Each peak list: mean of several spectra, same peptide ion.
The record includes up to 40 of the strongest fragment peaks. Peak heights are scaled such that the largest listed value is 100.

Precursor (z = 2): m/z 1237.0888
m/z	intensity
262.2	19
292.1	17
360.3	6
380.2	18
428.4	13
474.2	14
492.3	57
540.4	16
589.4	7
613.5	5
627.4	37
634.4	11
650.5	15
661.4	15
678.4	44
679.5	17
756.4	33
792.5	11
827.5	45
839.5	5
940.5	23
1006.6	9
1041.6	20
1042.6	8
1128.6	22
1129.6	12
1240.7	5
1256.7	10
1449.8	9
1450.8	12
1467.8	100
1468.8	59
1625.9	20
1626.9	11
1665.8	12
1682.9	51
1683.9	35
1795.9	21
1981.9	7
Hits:
1. SYQIWLGGTPNQSTLAESFMDK [99%]
Molecular formula: C110H165N27O36S
Intensity explained: 89%
Cleavages seen: 14 of 21
Protein match: Sulfite reductase [ferredoxin], chloroplastic (SIR, O23813)
Taxon: Zea mays
Order not shown by the fragments: S1-I4, G8-T9, P10-N11, F19-M20, D21-K22
Assigned peaks: 1467.8 is y13, 1468.8 is y13 isotope, 492.3 is b4, 1682.9 is y16, 827.5 is y7, 678.4 is b5, 627.4 is y5, 1683.9 is y16 isotope, 756.4 is y6, 940.5 is y8, 1128.6 is y10, 1795.9 is y17, 1625.9 is y15, 1041.6 is y9, 262.2 is y2, 679.5 is b5 isotope, 540.4 is y4, 650.5 is a5, 661.4 is b5-NH3, 474.2 is b4-H2O, 1129.6 is y10 isotope, 1665.8 is y16-NH3, 1450.8 is y13-NH3, 1626.9 is y15 isotope, 1256.7 is y11, 1449.8 is y13-H2O, 1006.6 is b9, 1042.6 is y9 isotope, 1981.9 is y18

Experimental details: Organism of origin: Zea mays. These are HCD spectra. The fragment scans are low resolution (about ±0.5 m/z).